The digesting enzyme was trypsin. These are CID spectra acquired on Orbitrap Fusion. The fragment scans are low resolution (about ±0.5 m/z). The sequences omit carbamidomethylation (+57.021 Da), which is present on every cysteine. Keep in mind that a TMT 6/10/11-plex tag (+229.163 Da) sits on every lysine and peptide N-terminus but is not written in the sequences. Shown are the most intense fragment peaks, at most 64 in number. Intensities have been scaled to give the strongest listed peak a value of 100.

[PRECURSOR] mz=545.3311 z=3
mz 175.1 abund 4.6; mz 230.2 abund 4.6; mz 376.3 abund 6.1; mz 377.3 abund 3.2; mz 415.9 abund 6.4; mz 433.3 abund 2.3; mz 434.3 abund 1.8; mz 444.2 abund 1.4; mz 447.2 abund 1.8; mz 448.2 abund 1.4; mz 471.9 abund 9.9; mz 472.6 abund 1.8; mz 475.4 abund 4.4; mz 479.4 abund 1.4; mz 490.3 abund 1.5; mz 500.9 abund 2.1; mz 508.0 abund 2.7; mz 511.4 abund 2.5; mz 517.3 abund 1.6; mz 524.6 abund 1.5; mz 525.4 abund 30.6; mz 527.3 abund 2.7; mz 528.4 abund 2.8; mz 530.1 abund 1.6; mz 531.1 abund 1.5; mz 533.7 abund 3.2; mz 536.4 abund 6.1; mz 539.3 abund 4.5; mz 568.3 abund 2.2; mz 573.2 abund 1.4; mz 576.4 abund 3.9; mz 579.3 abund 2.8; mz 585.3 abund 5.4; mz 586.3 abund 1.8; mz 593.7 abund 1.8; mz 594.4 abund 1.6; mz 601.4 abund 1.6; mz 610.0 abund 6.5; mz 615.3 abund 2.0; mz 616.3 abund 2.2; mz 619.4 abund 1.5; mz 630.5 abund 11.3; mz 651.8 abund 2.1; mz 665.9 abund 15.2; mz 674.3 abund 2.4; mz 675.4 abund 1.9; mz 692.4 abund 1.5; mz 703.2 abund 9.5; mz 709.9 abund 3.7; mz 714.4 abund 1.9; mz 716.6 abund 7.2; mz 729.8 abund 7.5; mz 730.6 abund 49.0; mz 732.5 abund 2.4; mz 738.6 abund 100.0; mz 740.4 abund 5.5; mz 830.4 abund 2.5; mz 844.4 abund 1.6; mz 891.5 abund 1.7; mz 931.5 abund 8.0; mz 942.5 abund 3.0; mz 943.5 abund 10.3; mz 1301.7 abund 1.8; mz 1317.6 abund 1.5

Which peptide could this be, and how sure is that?
GEYLKPLAER (very high, 99%)

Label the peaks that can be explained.
b9^2+ at 730.6; b5^2+ at 525.4; b8^2+ at 665.9; b7^2+ at 630.5; y6^2+ at 471.9; y8^2+ at 610.0; y5 at 585.3; y1 at 175.1; y6 at 942.5; b3 at 579.3; y7^2+ at 528.4; y5-NH3 at 568.3; y5 M+1 at 586.3

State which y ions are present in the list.
y1, y5, y6, y7 and y8.

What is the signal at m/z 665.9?
Ion: b8^2+. m/z: 665.9. Corresponds to the first 8 residues (GEYLKPLA), charge 2+.

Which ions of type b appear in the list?
b3, b5, b7, b8 and b9.

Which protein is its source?
Glycerol dehydrogenase (gldA, P0A9S5), residues 22 to 31.